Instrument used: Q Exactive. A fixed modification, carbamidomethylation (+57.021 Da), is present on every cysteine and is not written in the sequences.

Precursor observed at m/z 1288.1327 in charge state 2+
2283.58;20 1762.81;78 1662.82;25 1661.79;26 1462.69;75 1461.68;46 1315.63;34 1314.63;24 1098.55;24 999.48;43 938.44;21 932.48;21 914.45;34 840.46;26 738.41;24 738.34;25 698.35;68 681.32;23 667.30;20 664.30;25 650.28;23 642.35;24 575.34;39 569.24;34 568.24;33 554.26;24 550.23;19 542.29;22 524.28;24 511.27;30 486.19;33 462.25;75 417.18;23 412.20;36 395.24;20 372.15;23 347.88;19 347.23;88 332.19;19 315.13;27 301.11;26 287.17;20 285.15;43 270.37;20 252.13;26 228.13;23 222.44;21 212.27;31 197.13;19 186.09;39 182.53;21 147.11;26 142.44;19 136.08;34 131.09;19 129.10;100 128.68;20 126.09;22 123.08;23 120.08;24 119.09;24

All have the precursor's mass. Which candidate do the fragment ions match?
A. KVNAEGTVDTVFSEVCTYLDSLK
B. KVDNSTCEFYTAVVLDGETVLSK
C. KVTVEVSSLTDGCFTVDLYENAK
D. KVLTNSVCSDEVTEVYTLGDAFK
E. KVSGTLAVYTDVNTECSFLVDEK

Selected: A, KVNAEGTVDTVFSEVCTYLDSLK. Matches (b and y ions) = 13 for A, 2 for B, 2 for C, 3 for D and 1 for E.

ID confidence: almost certain
Identified fragments:
ion	m/z
immonium F	120.08
y_1-H2O	129.10
immonium Y	136.08
y_1	147.11
int VNA	285.15
int NAE	315.13
y_3	347.23
int NAEG	372.15
b_4-H2O	395.24
y_4	462.25
b_5-H2O	524.28
b_5	542.29
y_5	575.34
y_6	738.41
b_9	914.45
y_16++	938.44
y_8	999.48
y_9	1098.55
y_11	1314.63
y_11 isotope	1315.63
y_12	1461.68
y_12 isotope	1462.69
y_14	1661.79